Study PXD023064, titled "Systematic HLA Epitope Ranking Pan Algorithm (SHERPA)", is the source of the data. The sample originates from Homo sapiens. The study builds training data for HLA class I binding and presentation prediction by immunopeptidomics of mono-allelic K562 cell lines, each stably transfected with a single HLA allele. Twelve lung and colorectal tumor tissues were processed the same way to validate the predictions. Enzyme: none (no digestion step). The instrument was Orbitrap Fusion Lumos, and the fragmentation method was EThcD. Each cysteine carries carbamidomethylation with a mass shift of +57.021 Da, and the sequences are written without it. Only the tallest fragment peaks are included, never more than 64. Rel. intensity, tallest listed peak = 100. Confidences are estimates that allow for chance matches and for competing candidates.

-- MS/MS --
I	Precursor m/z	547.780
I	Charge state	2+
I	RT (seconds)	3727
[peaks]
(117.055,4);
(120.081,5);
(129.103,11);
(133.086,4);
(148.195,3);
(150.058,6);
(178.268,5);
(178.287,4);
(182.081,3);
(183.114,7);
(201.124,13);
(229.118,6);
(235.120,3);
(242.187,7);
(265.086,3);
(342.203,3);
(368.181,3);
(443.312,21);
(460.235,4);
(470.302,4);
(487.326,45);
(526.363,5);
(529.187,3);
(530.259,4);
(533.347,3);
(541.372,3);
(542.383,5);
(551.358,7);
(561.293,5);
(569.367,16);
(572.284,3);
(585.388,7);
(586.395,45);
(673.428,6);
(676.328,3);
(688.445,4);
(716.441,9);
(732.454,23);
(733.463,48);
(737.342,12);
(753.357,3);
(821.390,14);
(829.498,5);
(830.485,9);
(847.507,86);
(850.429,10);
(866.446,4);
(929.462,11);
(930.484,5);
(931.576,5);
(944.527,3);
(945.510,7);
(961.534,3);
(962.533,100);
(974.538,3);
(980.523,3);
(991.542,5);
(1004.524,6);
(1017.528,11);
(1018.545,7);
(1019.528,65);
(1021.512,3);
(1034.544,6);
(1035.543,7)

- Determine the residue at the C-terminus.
  Methionine (M)

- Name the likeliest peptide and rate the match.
  EVIKVFNDM (near certain, 99%)

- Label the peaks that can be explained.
  150.058 is y1 +M, 265.086 is y2 +D, 753.357 is y6, 866.446 is y7 +I, 737.342 is z6, 850.429 is z7 +I, 229.118 is b2 +EV, 342.203 is b3 +I, 470.302 is b4 +K, 569.367 is b5 +V, 716.441 is b6 +F, 830.485 is b7 +N, 945.510 is b8 +D, 487.326 is c4, 586.395 is c5 +V, 733.463 is c6 +F, 847.507 is c7 +N, 962.533 is c8 +D, 368.181 is y6-H2O(2+), 551.358 is b5-H2O, 585.388 is c5-H, 732.454 is c6-H, 201.124 is a2, 541.372 is a5, 688.445 is a6, 242.187 is internal IK, 120.081 is F immonium

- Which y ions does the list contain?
  y1, y2, y6 and y7.

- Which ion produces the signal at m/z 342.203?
  That's b3 at m/z 342.203, in other words the first 3 residues (EVI), charge 1+.